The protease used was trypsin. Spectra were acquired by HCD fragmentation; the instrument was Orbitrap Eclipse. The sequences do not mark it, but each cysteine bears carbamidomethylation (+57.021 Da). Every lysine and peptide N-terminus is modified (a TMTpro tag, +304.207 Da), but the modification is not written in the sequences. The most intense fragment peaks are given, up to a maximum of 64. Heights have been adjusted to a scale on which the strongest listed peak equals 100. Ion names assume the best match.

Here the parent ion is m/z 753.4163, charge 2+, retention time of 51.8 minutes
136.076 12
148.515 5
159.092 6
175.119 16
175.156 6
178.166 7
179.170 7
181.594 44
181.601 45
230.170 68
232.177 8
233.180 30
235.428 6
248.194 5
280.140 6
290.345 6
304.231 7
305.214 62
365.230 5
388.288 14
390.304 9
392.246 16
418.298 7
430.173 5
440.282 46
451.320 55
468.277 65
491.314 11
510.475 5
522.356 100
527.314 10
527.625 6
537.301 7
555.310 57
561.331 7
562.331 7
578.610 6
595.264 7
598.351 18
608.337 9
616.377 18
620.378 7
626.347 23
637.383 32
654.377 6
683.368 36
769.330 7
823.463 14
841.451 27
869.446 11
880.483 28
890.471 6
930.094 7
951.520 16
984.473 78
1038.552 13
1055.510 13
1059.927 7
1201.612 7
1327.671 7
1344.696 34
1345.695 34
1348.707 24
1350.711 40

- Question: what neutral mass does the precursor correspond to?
  From (m/z − 1.00728) × 2 we get 1504.818 Da.

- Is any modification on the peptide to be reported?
  No, nothing to report.

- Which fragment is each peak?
  y1 at 451.32, y2 at 522.36, y3 at 637.38, y4 at 823.46, y5 at 880.48, y6 at 951.52, y7 at 1038.55, b1 at 468.28, b2 at 555.31, b3 at 626.35, b4 at 683.37, b5 at 869.45, b6 at 984.47, b7 at 1055.51, b2-H2O at 537.30, b3-H2O at 608.34, a1 at 440.28, a2 at 527.31, a3 at 598.35, a5 at 841.45, AGWD internal at 430.17, imm Y at 136.08, imm W at 159.09, cleaved tag at 305.21

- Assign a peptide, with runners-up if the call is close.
  - YSAGWDAK	0.99

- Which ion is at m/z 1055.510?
  m/z 1055.510 = b7; the first 7 residues (YSAGWDA), charge 1+.

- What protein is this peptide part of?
  17-beta-hydroxysteroid dehydrogenase type 6 (Hsd17b6, Q9R092), residues 281 to 288; it is shared, with other genes numbering 7.

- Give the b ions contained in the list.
  b1, b2, b3, b4, b5, b6 and b7.

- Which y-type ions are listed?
  y1, y2, y3, y4, y5, y6 and y7.